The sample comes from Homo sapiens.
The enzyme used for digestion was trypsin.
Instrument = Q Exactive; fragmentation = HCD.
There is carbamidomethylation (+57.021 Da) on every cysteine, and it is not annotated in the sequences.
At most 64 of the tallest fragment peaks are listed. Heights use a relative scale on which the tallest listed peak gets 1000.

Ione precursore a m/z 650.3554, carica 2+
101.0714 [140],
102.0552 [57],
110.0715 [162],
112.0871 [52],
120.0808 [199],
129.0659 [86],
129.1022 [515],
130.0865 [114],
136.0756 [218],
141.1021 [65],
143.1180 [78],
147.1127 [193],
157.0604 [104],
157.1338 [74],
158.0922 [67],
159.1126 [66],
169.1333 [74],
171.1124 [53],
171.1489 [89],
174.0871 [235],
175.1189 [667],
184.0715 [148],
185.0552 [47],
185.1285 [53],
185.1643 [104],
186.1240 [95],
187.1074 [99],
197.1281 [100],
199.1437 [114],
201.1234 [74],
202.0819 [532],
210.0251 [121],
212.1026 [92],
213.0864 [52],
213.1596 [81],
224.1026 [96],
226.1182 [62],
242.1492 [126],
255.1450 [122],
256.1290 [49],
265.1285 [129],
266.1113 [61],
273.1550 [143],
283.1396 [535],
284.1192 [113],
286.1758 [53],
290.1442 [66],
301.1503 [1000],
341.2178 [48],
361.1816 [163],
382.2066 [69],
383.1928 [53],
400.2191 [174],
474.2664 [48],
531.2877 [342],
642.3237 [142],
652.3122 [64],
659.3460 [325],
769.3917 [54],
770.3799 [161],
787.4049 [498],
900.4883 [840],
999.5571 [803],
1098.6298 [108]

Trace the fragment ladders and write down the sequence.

With a charge of 2+, the precursor at m/z 650.3554 amounts to 1298.696 Da as a neutral molecule.

y ladder, starting at 19.018 for water plus a proton, read from the C-terminus:
y1 175.1189: +156.1011 = R
y2 290.1442: +115.0253 = D
y3 361.1816: +71.0374 = A
y4 474.2664: +113.0848 = L/I
y5 531.2877: +57.0213 = G
y6 659.3460: +128.0583 = Q
y7 787.4049: +128.0589 = Q
y8 900.4883: +113.0834 = L/I
y9 999.5571: +99.0688 = V
y10 1098.6298: +99.0727 = V
Going from the last y ion to the whole peptide (MH+): 201.07 = a gap that may be N + S (this step gives no order)

b series, read from the N-terminus, beginning at a proton (1.007):
b2 202.0819: +201.0746 = a gap that may be N + S (this step gives no order)
b3 301.1503: +99.0684 = V
b4 400.2191: +99.0688 = V

Sequence with mass gaps: <201.0746>VVLQQGLADR. Any L could be I.

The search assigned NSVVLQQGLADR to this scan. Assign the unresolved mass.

201.0746 = NS (calculated 201.075)
The peptide's calculated mass is 1298.694 Da.

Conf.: confident
Peak annotations: y1+ (175.1189) | y2+ (290.1442) | y3+ (361.1816) | y4+ (474.2664) | y5+ (531.2877) | y6+ (659.3460) | y7+ (787.4049) | y8+ (900.4883) | y9+ (999.5571) | y10+ (1098.6298) | b2+ (202.0819) | b3+ (301.1503) | b4+ (400.2191) | y1-NH3+ (158.0922) | y6-NH3+ (642.3237) | y7-H2O+ (769.3917) | y7-NH3+ (770.3799) | b2-H2O+ (184.0715) | b2-NH3+ (185.0552) | b3-H2O+ (283.1396) | b4-H2O+ (382.2066) | b4-NH3+ (383.1928) | a2+ (174.0871) | a3+ (273.1550) | internal-GL-CO (143.1180) | internal-LA-CO (157.1338) | internal-SV-CO (159.1126) | internal-GL (171.1124) | internal-VV-CO (171.1489) | internal-LA (185.1285) | internal-VL-CO (185.1643) | internal-SV (187.1074) | internal-VV (199.1437) | internal-VL (213.1596) | internal-LQ (242.1492) | internal-SVV (286.1758) | internal-VLQ (341.2178) | imm. Q (101.0714) | imm. R-NH3 (112.0871)